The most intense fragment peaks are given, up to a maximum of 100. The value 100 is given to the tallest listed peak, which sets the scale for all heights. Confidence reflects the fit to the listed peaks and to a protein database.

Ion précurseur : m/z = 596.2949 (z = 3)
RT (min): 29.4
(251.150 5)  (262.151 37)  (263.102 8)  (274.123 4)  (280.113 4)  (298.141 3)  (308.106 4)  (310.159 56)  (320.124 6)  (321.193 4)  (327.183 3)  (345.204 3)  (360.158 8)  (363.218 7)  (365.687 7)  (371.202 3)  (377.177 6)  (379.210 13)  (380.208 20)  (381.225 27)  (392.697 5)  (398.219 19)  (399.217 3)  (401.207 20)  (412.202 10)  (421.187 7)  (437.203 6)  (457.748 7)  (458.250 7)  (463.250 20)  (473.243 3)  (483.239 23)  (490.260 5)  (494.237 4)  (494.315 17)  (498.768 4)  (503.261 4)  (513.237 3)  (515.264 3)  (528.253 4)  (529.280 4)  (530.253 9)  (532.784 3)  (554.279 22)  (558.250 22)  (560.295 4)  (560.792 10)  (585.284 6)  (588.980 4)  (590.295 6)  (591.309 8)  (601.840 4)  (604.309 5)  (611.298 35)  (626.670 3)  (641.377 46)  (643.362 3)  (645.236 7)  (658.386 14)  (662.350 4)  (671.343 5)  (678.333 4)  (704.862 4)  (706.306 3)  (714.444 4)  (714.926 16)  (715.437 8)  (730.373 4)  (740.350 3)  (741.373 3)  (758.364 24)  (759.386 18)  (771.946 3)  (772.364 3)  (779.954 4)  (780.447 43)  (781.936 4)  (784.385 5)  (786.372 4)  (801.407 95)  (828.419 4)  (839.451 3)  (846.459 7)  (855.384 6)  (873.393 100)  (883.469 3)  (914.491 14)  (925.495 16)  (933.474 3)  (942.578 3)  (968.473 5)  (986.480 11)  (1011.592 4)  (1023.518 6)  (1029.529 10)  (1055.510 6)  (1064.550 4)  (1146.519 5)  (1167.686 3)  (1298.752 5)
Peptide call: no peptide assigned
Neutral mass: 1785.863 Da

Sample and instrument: The sample was prepared from Myxococcus xanthus. The sample: material: cells; treatment: biotin 100 µM and cephalexin 35 µg/ml; time: 4 h; medium: 1% CTT liquid medium; extract: streptavidin enrichment of biotinylated proteins, on-bead tryptic digest. Proteins were digested with trypsin. Measured on Orbitrap Exploris 480 (HCD).